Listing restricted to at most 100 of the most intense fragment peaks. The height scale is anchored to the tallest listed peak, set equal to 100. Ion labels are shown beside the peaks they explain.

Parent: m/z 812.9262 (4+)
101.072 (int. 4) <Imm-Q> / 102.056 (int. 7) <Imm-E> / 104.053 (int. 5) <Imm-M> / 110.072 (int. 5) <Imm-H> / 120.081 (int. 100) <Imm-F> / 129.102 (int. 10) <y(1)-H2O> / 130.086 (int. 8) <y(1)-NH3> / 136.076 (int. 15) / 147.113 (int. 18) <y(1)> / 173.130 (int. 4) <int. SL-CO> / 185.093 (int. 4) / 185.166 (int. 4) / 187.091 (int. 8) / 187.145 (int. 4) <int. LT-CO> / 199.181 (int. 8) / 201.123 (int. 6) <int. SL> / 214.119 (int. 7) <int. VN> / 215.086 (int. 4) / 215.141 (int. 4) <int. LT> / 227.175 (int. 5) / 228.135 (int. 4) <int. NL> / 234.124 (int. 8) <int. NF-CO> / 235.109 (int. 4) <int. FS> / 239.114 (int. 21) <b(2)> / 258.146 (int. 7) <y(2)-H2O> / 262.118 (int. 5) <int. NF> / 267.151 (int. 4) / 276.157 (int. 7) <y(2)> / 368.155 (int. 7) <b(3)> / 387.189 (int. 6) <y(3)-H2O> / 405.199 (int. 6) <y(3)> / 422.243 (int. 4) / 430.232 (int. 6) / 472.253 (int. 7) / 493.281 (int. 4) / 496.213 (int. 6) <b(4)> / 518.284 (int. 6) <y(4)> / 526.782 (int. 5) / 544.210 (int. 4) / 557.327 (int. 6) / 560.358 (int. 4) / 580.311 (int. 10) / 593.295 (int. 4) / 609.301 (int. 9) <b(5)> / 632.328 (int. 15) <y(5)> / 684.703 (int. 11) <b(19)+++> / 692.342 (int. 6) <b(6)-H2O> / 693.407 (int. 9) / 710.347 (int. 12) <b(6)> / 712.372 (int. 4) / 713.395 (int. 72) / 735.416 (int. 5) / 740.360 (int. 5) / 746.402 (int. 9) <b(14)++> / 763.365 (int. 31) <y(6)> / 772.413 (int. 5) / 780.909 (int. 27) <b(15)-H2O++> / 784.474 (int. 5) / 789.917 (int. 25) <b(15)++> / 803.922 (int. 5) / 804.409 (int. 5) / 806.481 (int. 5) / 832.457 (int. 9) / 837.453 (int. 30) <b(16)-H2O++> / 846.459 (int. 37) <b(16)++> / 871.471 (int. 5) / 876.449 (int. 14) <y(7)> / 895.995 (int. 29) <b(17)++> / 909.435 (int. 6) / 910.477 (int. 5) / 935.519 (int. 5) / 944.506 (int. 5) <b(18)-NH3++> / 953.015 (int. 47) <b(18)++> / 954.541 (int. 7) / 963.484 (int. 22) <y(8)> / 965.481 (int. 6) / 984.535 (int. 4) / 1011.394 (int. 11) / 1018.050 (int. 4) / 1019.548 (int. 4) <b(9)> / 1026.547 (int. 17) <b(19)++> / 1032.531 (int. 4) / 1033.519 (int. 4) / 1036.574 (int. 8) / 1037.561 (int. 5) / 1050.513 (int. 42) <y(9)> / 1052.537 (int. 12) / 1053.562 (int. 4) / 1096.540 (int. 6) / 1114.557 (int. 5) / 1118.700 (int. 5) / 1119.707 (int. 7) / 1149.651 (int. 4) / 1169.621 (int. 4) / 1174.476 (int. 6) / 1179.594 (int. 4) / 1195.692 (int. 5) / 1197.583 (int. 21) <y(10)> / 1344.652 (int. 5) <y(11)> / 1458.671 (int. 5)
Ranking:
1) THEQLTPLVRSAGTSLVNFFSSLMNLEEK	90%
Molecular formula: C143H230N38O46S
Calculated monoisotopic mass: 3247.6547 Da
Share of listed intensity explained: 65%
Precursor neutral mass: 3247.676 Da
Residues the ladder does not order: T1-H2, P7-V9, R10-T14

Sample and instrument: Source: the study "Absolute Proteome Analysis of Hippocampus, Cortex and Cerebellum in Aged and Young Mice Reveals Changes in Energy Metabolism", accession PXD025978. The material is from Mus musculus. Recorded for this sample: strain: C57BL/10J; extract: SDS lysate, MED FASP LysC and trypsin digest. Digestion protease: trypsin. Fragmentation by HCD; spectra measured on Q Exactive HF.